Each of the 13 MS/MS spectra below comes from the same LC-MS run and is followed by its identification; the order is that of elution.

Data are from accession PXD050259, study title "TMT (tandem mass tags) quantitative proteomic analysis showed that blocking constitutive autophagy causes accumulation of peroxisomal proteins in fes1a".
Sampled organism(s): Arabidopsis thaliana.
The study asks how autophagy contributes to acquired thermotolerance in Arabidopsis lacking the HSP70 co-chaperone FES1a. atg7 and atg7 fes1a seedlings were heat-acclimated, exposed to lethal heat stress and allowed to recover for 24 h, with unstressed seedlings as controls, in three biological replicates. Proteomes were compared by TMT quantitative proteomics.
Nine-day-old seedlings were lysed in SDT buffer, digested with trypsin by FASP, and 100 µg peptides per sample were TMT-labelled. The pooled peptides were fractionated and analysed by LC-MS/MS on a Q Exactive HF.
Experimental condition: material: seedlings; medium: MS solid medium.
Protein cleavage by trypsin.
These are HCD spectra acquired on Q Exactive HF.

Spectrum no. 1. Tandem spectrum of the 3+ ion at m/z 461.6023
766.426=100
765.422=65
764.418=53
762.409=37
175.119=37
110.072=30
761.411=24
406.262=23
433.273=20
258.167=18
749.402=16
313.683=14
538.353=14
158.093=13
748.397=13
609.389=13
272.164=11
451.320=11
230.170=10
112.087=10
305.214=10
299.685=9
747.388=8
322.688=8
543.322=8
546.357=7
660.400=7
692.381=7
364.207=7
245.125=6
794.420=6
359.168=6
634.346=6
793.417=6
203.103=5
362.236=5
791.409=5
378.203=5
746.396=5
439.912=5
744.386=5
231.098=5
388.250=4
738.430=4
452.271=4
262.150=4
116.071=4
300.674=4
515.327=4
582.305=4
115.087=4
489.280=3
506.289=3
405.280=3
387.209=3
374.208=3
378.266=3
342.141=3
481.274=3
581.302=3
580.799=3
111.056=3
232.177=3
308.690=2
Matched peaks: 451.320 y1 +K[TMTpro], 538.353 y2 +S, 609.389 y3 +A, 738.430 y4 +E, 406.262 b1 +[TMTpro]-T, 543.322 b2 +H, 272.164 b2++, 322.688 b3++ +T, 387.209 b4++ +E, 313.683 b3-H2O++, 378.203 b4-H2O++, 378.266 a1, 515.327 a2, 110.072 Imm-H, 305.214 whole tag
Rank 1: [TMTpro]-THTEASK[TMTpro] isolated at M+1 (prob. 99%)

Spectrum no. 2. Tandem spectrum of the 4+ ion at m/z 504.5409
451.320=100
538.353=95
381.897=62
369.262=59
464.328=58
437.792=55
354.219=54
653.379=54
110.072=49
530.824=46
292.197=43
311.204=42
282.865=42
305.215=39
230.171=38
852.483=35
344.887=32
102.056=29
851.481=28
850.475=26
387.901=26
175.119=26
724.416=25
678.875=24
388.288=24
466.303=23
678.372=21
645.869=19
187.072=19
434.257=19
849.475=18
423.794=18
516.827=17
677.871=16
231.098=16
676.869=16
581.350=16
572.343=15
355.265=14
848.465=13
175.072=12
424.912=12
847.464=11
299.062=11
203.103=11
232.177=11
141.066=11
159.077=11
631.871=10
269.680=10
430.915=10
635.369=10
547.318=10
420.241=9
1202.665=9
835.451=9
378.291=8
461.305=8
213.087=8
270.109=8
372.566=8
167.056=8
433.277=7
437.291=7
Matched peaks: 451.320 y1 +K[TMTpro], 538.353 y2 +S, 269.680 y2++, 653.379 y3 +D, 724.416 y4 +A, 369.262 b1++ +[TMTpro]-K[TMTpro], 437.792 b2++ +H, 292.197 b2+++, 466.303 b3++ +G, 311.204 b3+++, 530.824 b4++ +E, 354.219 b4+++, 581.350 b5++ +T, 387.901 b5+++, 645.869 b6++ +E, 430.915 b6+++, 635.369 y3-H2O, 835.451 y5-H2O, 572.343 b5-H2O++, 159.077 int. GE-CO, 187.072 int. GE, 203.103 int. ET-CO, 213.087 int. ET-H2O, 231.098 int. ET, 102.056 Imm-E, 110.072 Imm-H, 305.215 whole tag
Rank 1: [TMTpro]-K[TMTpro]HGETEADSK[TMTpro] isolated at M+1 (prob. 99%)

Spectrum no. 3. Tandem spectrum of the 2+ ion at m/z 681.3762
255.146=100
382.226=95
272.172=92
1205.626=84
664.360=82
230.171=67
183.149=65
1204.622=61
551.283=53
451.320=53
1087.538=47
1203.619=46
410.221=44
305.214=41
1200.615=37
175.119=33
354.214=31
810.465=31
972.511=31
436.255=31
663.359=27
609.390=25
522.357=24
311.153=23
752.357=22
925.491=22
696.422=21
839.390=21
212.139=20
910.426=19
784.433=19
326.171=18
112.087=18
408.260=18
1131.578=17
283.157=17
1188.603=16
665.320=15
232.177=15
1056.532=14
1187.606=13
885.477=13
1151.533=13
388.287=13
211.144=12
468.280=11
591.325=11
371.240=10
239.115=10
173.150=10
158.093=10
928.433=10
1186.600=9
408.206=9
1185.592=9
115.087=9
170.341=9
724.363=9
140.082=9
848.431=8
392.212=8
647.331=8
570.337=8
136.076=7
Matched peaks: 451.320 y1 +K[TMTpro], 522.357 y2 +A, 609.390 y3 +S, 696.422 y4 +S, 810.465 y5 +N, 925.491 y6 +D, 436.255 b1 +[TMTpro]-M, 551.283 b2 +D, 665.320 b3 +N, 752.357 b4 +S, 839.390 b5 +S, 910.426 b6 +A, 408.260 a1, 724.363 a4, 305.214 whole tag
Rank 1: [TMTpro]-MDNSSAK[TMTpro] isolated at M+1 (prob. 99%)

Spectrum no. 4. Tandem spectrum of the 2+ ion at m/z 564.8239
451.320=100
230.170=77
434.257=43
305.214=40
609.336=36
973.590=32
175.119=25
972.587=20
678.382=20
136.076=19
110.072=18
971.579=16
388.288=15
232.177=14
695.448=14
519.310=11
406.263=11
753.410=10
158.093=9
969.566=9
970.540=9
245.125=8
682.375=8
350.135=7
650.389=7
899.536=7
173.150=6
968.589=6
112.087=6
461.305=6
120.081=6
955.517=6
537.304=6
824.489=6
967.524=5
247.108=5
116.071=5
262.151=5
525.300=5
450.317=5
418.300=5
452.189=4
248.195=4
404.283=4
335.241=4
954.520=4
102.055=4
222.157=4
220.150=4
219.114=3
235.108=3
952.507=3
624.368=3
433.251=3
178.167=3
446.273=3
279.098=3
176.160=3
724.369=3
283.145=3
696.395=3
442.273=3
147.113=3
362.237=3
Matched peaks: 175.119 y1 +R, 262.151 y2 +S, 446.273 y4 +AI, 609.336 y5 +Y, 724.369 y6 +D, 404.283 b1 +[TMTpro]-V, 519.310 b2 +D, 682.375 b3 +Y, 753.410 b4 +A, 158.093 y1-NH3, 245.125 y2-NH3, 112.087 Imm-R-NH3, 136.076 Imm-Y, 305.214 whole tag
Rank 1: [TMTpro]-VDYAISR isolated at M+1 (prob. 99%)

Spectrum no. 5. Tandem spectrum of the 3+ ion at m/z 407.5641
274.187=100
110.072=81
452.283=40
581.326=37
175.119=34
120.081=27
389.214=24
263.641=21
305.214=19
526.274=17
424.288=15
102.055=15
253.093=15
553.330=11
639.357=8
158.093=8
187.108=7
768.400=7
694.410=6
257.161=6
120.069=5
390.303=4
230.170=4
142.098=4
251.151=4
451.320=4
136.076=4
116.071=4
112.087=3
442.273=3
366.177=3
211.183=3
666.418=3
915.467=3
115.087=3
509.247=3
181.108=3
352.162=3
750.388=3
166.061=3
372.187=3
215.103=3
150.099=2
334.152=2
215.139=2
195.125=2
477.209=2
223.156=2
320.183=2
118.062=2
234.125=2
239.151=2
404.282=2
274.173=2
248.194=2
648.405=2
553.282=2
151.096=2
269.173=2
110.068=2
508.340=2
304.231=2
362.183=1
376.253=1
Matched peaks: 175.119 y1 +R, 274.187 y2 +V, 389.214 y3 +D, 526.274 y4 +H, 263.641 y4++, 639.357 y5 +L, 320.183 y5++, 768.400 y6 +E, 452.283 b1 +[TMTpro]-F, 581.326 b2 +E, 694.410 b3 +L, 158.093 y1-NH3, 257.161 y2-NH3, 372.187 y3-NH3, 509.247 y4-NH3, 750.388 y6-H2O, 424.288 a1, 553.330 a2, 666.418 a3, 187.108 int. DV-CO, 215.103 int. DV, 223.156 int. LH-CO, 251.151 int. LH, 253.093 int. HD, 352.162 int. HDV, 366.177 int. LHD, 102.055 Imm-E, 110.072 Imm-H, 112.087 Imm-R-NH3, 120.081 Imm-F, 305.214 whole tag
Rank 1: [TMTpro]-FELHDVR isolated at M+1 (prob. 99%)

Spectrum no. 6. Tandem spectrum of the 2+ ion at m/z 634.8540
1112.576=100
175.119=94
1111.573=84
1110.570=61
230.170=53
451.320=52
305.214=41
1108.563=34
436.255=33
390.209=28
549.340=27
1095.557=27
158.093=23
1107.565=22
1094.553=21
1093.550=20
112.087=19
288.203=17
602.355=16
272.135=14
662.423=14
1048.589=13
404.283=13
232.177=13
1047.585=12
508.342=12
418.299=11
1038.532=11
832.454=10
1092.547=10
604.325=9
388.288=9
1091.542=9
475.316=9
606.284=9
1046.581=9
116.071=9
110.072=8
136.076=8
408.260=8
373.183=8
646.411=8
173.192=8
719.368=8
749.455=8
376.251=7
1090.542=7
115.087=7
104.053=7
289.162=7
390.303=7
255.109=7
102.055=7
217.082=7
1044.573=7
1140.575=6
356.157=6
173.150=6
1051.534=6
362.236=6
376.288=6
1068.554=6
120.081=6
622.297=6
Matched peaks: 175.119 y1 +R, 289.162 y2 +N, 390.209 y3 +T, 606.284 y5 +SE, 719.368 y6 +I, 832.454 y7 +I, 436.255 b1 +[TMTpro]-M, 549.340 b2 +I, 662.423 b3 +I, 749.455 b4 +S, 158.093 y1-NH3, 272.135 y2-NH3, 373.183 y3-NH3, 408.260 a1, 102.055 Imm-E, 104.053 Imm-M, 112.087 Imm-R-NH3, 305.214 whole tag
Rank 1: [TMTpro]-MIISETNR isolated at M+1 (prob. 99%)

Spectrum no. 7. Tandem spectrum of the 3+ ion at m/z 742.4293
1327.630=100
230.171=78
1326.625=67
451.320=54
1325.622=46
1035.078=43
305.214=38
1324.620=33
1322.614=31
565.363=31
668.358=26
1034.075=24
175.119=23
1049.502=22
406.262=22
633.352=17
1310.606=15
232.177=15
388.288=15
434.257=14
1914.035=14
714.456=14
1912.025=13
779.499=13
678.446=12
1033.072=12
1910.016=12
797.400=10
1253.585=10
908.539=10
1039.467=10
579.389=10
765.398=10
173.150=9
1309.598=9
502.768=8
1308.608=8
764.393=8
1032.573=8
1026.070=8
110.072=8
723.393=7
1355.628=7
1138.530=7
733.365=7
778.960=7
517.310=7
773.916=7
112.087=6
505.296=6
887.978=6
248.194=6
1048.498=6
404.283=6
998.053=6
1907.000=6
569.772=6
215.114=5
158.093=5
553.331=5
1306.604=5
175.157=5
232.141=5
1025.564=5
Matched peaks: 451.320 y1 +K[TMTpro], 565.363 y2 +N, 678.446 y3 +I, 779.499 y4 +T, 908.539 y5 +E, 778.960 y8++ +ESK[TMTpro], 406.262 b1 +[TMTpro]-T, 553.331 b2 +F, 668.358 b3 +D, 797.400 b4 +E, 723.393 b7++ +SK[TMTpro]E, 773.916 b8++ +T, 765.398 b8-NH3++, 305.214 whole tag
Rank 1: [TMTpro]-TFDESK[TMTpro]ETINK[TMTpro] isolated at M+1 (prob. 99%)

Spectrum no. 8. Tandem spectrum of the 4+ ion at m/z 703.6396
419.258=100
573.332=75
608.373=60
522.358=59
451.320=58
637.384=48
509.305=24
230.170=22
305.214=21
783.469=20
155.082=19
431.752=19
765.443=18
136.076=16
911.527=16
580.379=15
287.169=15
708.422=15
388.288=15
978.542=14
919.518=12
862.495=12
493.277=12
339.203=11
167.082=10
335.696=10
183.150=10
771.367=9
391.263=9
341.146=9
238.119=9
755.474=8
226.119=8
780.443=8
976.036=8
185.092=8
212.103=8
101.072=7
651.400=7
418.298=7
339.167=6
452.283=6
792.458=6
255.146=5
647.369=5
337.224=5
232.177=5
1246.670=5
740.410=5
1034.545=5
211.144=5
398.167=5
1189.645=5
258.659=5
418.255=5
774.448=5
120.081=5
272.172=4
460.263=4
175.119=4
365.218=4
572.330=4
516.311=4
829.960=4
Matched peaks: 451.320 y1 +K[TMTpro], 522.358 y2 +A, 651.400 y3 +E, 780.443 y4 +E, 829.960 y9++, 452.283 b1 +[TMTpro]-F, 509.305 b2 +G, 608.373 b3 +V, 792.458 b5 +PS, 774.448 b5-H2O, 580.379 a3, 120.081 Imm-F, 305.214 whole tag
Rank 1: [TMTpro]-FGVPSATSTTDK[TMTpro]TEEEAK[TMTpro] isolated at M+1 (prob. 99%)

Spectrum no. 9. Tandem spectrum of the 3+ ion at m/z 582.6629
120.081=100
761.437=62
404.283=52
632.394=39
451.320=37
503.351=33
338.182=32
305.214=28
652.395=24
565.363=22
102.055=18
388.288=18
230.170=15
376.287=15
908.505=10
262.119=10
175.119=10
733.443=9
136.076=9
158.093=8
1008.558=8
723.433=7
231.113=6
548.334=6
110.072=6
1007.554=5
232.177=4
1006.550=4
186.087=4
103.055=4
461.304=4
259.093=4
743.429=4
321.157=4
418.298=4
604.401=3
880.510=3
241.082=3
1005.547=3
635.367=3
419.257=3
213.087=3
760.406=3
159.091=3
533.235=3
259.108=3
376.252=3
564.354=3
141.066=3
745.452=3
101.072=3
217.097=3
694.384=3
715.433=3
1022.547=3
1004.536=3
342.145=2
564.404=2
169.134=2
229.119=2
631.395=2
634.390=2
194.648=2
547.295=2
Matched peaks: 451.320 y1 +K[TMTpro], 565.363 y2 +N, 652.395 y3 +S, 723.433 y4 +A, 404.283 b1 +[TMTpro]-V, 503.351 b2 +V, 632.394 b3 +E, 761.437 b4 +E, 908.505 b5 +F, 1022.547 b6 +N, 548.334 y2-NH3, 634.390 y3-H2O, 635.367 y3-NH3, 743.429 b4-H2O, 1004.536 b6-H2O, 376.287 a1, 604.401 a3, 733.443 a4, 880.510 a5, 158.093 int. NA-CO, 186.087 int. NA, 229.119 int. VE, 241.082 int. EE-H2O, 259.093 int. EE, 262.119 int. FN, 102.055 Imm-E, 120.081 Imm-F, 305.214 whole tag, 1005.547 b6-H2O 13C
Rank 1: [TMTpro]-VVEEFNASNK[TMTpro] isolated at M+1 (prob. 99%)

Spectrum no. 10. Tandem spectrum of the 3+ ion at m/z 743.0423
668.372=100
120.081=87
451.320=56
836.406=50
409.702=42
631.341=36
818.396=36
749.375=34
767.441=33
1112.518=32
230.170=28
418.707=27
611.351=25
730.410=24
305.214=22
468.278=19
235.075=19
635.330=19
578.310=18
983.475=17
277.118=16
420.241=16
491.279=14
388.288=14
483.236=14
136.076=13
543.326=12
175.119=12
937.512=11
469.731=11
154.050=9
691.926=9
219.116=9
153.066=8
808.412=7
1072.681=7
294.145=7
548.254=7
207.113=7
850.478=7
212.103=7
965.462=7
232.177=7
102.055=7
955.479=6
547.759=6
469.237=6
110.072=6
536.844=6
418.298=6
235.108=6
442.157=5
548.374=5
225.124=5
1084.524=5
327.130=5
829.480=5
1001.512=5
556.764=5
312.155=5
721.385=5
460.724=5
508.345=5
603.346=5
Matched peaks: 451.320 y1 +K[TMTpro], 611.351 y2 +C[Carbamidomethyl], 668.372 y3 +G, 767.441 y4 +V, 1001.512 y6 +SM[Oxidation], 420.241 b1 +[TMTpro]-D, 491.279 b2 +A, 578.310 b3 +S, 635.330 b4 +G, 749.375 b5 +N, 836.406 b6 +S, 983.475 b7 +F, 1112.518 b8 +E, 850.478 y5-CH4SO, 937.512 y6-CH4SO, 818.396 b6-H2O, 965.462 b7-H2O, 721.385 a5, 808.412 a6, 955.479 a7, 1084.524 a8, 207.113 int. SF-CO, 235.075 int. SM[Oxidation], 235.108 int. SF, 277.118 int. FE, 102.055 Imm-E, 120.081 Imm-F, 305.214 whole tag
Rank 1: [TMTpro]-DASGNSFELSM[Oxidation]VGC[Carbamidomethyl]K[TMTpro] isolated at M+1 (prob. 99%)

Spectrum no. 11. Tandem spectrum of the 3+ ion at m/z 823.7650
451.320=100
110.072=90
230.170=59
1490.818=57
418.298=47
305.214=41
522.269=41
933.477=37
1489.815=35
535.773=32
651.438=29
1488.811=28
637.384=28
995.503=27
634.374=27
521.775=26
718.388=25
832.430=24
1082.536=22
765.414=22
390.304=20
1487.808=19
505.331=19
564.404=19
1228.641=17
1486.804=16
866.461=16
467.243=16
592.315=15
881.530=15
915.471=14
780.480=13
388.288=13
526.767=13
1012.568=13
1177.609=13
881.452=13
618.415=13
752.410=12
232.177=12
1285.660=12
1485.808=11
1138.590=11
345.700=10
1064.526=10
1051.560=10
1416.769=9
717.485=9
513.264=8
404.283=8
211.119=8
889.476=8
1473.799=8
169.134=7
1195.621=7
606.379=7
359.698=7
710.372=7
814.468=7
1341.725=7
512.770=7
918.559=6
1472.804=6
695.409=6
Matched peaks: 451.320 y1 +K[TMTpro], 637.384 y3 +GE, 752.410 y4 +D, 881.452 y5 +E, 1051.560 y7 +GI, 1138.590 y8 +S, 1285.660 y9 +F, 522.269 b2 +[TMTpro]-GC[Carbamidomethyl], 718.388 b4 +PV, 832.430 b5 +N, 933.477 b6 +T, 535.773 b7++ +H, 592.315 b8++ +L, 915.471 b6-H2O, 526.767 b7-H2O++, 110.072 Imm-H, 305.214 whole tag
Rank 1: [TMTpro]-GC[Carbamidomethyl]PVNTHLFSGIEDGEK[TMTpro] isolated at M+1 (prob. 99%)

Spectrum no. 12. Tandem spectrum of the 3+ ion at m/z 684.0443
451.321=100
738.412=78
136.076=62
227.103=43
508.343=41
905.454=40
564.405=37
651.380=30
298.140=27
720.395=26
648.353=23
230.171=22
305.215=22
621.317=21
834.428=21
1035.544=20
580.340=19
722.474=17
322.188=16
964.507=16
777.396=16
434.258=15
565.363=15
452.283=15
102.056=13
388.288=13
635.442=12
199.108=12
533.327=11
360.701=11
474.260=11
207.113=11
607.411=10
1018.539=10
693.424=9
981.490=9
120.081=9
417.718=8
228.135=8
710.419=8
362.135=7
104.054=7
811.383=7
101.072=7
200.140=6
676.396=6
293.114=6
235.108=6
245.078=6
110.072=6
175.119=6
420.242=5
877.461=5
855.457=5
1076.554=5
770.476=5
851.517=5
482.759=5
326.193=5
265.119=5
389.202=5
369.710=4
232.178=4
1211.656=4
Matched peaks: 451.321 y1 +K[TMTpro], 564.405 y2 +I, 635.442 y3 +A, 722.474 y4 +S, 851.517 y5 +E, 452.283 b1 +[TMTpro]-F, 580.340 b2 +Q, 651.380 b3 +A, 738.412 b4 +S, 964.507 b6 +PE, 1035.544 b7 +A, 720.395 b4-H2O, 710.419 a4, 199.108 int. PE-CO, 207.113 int. AY-CO, 227.103 int. PE, 235.108 int. AY, 265.119 int. YE-CO, 293.114 int. YE, 298.140 int. PEA, 101.072 Imm-Q, 102.056 Imm-E, 120.081 Imm-F, 136.076 Imm-Y, 305.215 whole tag
Rank 1: [TMTpro]-FQASPEAYESAIK[TMTpro] isolated at M+1 (prob. 99%)

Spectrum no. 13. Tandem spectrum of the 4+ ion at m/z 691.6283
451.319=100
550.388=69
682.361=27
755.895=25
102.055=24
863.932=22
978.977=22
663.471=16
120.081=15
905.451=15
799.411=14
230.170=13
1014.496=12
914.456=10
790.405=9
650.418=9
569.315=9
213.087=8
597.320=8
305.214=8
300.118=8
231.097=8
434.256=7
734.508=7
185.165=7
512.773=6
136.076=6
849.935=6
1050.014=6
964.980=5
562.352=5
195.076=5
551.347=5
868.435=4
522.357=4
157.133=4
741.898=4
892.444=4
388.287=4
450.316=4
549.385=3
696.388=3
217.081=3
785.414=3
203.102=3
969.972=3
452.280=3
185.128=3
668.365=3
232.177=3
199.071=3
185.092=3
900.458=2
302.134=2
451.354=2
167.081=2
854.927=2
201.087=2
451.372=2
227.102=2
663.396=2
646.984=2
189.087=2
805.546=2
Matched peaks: 451.319 y1 +K[TMTpro], 550.388 y2 +V, 663.471 y3 +L, 734.508 y4 +A, 805.546 y5 +A, 434.256 b1 +[TMTpro]-E, 597.320 b2 +Y, 696.388 b3 +V, 868.435 b5 +GD, 512.773 b6++ +R, 569.315 b7++ +L, 682.361 b9++ +PE, 755.895 b10++ +F, 799.411 b11++ +S, 863.932 b12++ +E, 914.456 b13++ +T, 978.977 b14++ +E, 1014.496 b15++ +A, 1050.014 b16++ +A, 790.405 b11-H2O++, 854.927 b12-H2O++, 905.451 b13-H2O++, 969.972 b14-H2O++, 157.133 int. AL-CO, 185.128 int. AL, 189.087 int. SE-CO, 199.071 int. SE-H2O, 201.087 int. EA, 203.102 int. ET-CO, 213.087 int. ET-H2O, 217.081 int. SE, 227.102 int. PE, 231.097 int. ET, 302.134 int. TEA, 102.055 Imm-E, 120.081 Imm-F, 136.076 Imm-Y, 305.214 whole tag
Rank 1: [TMTpro]-EYVGDRLPEFSETEAALVK[TMTpro] isolated at M+2 (prob. 99%)